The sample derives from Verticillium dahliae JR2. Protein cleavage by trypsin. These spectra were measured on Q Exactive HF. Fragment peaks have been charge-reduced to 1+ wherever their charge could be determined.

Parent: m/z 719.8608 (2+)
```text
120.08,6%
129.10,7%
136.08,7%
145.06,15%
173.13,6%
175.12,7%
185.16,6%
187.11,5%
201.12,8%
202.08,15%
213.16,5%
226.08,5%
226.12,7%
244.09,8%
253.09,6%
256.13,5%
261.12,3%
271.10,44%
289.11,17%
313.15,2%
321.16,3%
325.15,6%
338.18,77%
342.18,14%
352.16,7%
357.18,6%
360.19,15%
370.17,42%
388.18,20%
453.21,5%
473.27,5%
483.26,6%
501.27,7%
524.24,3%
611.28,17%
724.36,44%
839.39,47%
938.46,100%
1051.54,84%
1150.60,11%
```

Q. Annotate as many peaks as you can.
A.
175.12	y1+
338.18	y2+
453.21	y3+
524.24	y4+
611.28	y5+
724.36	y6+
839.39	y7+
938.46	y8+
1051.54	y9+
145.06	b2+
202.08	b3+
289.11	b4+
388.18	b5+
501.27	b6+
321.16	y2-NH3+
271.10	b4-H2O+
370.17	b5-H2O+
483.26	b6-H2O+
261.12	a4+
360.19	a5+
473.27	a6+
173.13	internal LS-CO
185.16	internal VI-CO
187.11	internal SV
201.12	internal LS
213.16	internal VI
136.08	imm Y

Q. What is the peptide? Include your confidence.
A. SGGSVIVDLSADYR
Estimated confidence: 0.99
Other candidates: none found

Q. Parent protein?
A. Semialdehyde dehydrogenase NAD-binding domain-containing protein (BJF96_g8554, A0A2J8DS26), residues 187 to 200.

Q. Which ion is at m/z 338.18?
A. The annotation at m/z 338.18 is y2+, which stands for the last 2 residues (YR), charge 1+.

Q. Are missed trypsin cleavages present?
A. Missed sites: 0.

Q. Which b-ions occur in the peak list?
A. b2, b3, b4, b5 and b6.